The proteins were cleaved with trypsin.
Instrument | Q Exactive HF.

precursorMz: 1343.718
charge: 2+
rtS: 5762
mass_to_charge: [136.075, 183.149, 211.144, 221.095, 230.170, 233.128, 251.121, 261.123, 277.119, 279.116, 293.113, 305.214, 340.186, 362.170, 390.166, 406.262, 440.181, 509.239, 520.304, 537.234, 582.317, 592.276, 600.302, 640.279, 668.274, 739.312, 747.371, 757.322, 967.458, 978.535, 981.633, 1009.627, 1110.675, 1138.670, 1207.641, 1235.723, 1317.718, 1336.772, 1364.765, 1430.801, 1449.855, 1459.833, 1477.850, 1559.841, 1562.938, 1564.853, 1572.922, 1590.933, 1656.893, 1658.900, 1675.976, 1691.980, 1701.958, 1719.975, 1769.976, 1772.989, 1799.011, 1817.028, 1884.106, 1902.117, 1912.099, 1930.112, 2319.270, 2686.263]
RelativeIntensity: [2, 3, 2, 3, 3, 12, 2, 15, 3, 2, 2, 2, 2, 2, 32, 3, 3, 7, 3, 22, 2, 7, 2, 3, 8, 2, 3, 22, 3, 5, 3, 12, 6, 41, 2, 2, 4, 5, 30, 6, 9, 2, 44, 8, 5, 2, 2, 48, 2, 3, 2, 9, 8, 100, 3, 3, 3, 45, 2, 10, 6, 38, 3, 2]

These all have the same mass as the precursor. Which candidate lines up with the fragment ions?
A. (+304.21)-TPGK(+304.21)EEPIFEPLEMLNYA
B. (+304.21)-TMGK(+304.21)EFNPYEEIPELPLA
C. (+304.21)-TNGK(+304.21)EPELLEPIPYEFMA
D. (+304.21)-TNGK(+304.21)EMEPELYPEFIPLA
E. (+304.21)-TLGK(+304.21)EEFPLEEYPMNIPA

C = (+304.21)-TNGK(+304.21)EPELLEPIPYEFMA.

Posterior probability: 99%
Assigned peaks: [(221.10, "y2"), (757.32, "y6"), (967.46, "y8"), (406.26, "b1"), (520.30, "b2"), (1009.63, "b4"), (1138.67, "b5"), (1235.72, "b6"), (1364.77, "b7"), (1477.85, "b8"), (1590.93, "b9"), (1719.98, "b10"), (1817.03, "b11"), (1930.11, "b12"), (2319.27, "b15"), (739.31, "y6-H2O"), (1459.83, "b8-H2O"), (1572.92, "b9-H2O"), (1701.96, "b10-H2O"), (1799.01, "b11-H2O"), (1912.10, "b12-H2O"), (981.63, "a4"), (1110.68, "a5"), (1336.77, "a7"), (1449.86, "a8"), (1562.94, "a9"), (1691.98, "a10"), (1902.12, "a12"), (183.15, "int. PI-CO"), (211.14, "int. PI"), (233.13, "int. PY-CO"), (251.12, "int. FM-CO"), (261.12, "int. PY"), (277.12, "int. EF"), (279.12, "int. FM"), (293.11, "int. YE"), (340.19, "int. PEL"), (390.17, "int. PYE"), (440.18, "int. YEF"), (537.23, "int. PYEF"), (582.32, "int. PELLE"), (600.30, "int. PIPYE"), (668.27, "int. PYEFM"), (747.37, "int. PIPYEF"), (136.08, "Imm-Y"), (305.21, "tag ion")]